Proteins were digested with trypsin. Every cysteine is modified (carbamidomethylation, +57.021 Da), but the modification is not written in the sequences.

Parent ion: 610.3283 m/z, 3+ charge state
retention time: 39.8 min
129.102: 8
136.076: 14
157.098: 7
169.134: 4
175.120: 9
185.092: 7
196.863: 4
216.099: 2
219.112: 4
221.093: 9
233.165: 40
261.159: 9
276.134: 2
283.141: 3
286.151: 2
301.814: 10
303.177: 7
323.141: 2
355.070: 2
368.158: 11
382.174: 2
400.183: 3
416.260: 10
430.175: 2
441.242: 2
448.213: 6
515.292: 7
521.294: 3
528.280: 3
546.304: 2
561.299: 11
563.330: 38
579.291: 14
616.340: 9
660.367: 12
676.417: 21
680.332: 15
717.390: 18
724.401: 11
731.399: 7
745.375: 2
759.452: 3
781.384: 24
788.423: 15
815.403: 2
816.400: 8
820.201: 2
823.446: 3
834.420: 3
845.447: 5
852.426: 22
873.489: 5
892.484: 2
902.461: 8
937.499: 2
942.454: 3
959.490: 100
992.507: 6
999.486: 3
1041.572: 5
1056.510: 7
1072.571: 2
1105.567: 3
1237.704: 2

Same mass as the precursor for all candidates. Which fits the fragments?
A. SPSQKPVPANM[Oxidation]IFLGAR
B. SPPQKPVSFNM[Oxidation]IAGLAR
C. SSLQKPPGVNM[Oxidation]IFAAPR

Choose A, SPSQKPVPANM[Oxidation]IFLGAR. b and y ions matched to peaks: 13 for A, 3 for B and 1 for C.

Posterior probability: 99%
Fragment assignments:
* 563.330 = y5
* 676.417 = y6
* 724.401 = b7
* 416.260 = y4
* 175.120 = y1
* 303.177 = y3
* 157.098 = a2
* 185.092 = b2
* 873.489 = y8-CH4SO
* 283.141 = internal-PAN
* 1105.567 = y10
* 528.280 = b5
* 759.452 = y7-CH4SO
* 823.446 = y7
* 400.183 = b4
* 1237.704 = y12-CH4SO
* 937.499 = y8
* 430.175 = internal-PANM[Oxidation]
* 382.174 = b4-H2O
* 892.484 = b9
* 286.151 = y3-NH3
* 546.304 = y5-NH3
* 441.242 = internal-PSQK
Probably mixed in: YGFATTGSLM[Oxidation]R [z=2] - b2 221.093, b3 368.158, y5 579.291, y7 781.384, y8 852.426, y10 1056.510